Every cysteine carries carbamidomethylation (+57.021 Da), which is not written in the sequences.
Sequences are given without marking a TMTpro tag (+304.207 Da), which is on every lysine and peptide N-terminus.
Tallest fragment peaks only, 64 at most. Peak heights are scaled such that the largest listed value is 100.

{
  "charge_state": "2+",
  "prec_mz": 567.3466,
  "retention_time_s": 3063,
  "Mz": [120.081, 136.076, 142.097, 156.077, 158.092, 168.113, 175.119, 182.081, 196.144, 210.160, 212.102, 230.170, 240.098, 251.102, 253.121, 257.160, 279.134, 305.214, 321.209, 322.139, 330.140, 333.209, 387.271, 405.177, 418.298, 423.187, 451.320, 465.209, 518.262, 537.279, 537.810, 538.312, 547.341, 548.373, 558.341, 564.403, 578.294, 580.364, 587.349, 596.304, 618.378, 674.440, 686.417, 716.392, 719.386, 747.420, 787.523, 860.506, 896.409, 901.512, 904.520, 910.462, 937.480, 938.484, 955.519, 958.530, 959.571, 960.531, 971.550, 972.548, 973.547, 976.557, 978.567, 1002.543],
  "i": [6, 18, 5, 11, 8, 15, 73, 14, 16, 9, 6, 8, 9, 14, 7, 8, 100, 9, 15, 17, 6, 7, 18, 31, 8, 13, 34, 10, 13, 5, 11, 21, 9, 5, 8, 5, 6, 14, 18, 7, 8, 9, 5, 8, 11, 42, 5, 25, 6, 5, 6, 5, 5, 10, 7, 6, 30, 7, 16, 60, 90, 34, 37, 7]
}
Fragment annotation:
175.12,y1
387.27,y3
587.35,y5
716.39,y6
418.30,b1
547.34,b2
618.38,b3
747.42,b4
860.51,b5
959.57,b6
158.09,y1-NH3
257.16,y2-NH3
558.34,precursor-H2O²⁺
305.21,intact tag
Interpretation: LEAEIVR (confidence 0.99)
Modifications: only the fixed ones | Error: +0.9 ppm | Intensity explained: 26% | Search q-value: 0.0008 | Protein match: Sphingosine-1-phosphate lyase 1 (Sgpl1, Q8R0X7) | Protein's organism: Mus musculus | Order not fixed by the main ion series: none

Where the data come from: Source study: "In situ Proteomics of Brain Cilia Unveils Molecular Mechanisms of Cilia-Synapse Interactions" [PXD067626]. Sample source (organism): Mus musculus. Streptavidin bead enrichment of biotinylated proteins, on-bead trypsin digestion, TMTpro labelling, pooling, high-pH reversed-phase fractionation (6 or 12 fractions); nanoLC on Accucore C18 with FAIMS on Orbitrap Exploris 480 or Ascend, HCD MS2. The sample: extract: streptavidin-enriched biotinylated proteins; fraction: fraction 2. The proteins had been digested by trypsin. Spectra were acquired by HCD fragmentation.